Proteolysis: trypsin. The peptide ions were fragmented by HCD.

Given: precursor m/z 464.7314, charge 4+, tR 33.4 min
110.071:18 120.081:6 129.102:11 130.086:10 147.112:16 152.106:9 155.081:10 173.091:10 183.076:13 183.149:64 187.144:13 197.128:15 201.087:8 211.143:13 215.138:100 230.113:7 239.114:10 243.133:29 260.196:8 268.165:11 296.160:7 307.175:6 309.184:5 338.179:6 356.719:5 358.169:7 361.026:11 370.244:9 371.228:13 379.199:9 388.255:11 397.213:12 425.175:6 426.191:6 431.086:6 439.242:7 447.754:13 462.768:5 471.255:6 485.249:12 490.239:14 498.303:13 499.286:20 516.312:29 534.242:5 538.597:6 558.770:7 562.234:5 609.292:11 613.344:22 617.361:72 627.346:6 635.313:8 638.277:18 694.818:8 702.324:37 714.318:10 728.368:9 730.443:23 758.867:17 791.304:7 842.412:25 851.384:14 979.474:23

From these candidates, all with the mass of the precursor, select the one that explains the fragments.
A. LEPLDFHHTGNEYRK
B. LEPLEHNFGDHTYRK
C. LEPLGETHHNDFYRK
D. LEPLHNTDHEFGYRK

Answer C: LEPLGETHHNDFYRK.

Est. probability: 99%
Peak identities:
110.071,immonium H
120.081,immonium F
129.102,y1-H2O
130.086,y1-NH3
147.112,y1
215.138,a2
243.133,b2
268.165,internal PLG
307.175,y4^2
425.175,internal GETH
490.239,y7^2
538.597,y13^3
558.770,y8^2
609.292,y9^2
613.344,y4
635.313,internal PLGETH
702.324,y11^2
728.368,y5
758.867,y12^2
842.412,y6
979.474,y7